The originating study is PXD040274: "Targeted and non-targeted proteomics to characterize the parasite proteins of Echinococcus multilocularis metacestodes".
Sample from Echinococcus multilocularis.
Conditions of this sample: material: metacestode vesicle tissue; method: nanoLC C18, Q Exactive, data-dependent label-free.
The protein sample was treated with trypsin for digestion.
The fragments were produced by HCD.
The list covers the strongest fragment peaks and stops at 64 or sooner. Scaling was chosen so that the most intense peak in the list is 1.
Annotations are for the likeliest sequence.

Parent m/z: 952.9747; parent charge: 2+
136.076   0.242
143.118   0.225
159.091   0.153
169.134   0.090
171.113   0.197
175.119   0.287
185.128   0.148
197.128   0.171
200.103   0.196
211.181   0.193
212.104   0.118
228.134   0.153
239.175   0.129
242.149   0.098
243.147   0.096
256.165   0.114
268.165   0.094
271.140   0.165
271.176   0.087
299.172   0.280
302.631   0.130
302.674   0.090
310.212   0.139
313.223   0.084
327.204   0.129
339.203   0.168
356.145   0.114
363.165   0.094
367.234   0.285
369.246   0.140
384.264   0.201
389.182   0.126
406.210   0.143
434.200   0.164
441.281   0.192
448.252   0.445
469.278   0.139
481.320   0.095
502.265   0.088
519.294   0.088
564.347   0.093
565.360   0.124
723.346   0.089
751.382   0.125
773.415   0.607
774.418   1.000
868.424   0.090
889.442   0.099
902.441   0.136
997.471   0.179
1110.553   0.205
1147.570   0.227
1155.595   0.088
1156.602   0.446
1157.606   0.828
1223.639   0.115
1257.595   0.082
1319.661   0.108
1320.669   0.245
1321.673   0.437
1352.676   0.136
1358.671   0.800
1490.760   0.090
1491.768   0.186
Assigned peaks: 136.076 = Imm-Y; 175.119 = y1+; 200.103 = b3+; 243.147 = a4+; 271.140 = b4+; 406.210 = a5+; 434.200 = b5+; 751.382 = y6+; 1147.570 = y10+; 1358.671 = y12+
Call: AGAAYLPNPVAEVFSQDR - 90%
Chemical formula: C85H129N23O27 | Share of listed intensity explained: 19% | Cleavages seen: 7 of 17 | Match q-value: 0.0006 | Species: Echinococcus multilocularis
Probable second peptide in the scan: IALAALEILENEHLAER, 2+, precursor 953.03. Ions: 185.128 = b2+; 868.424 = y7+; 997.471 = y8+; 1110.553 = y9+; 1223.639 = y10+; 1352.676 = y11+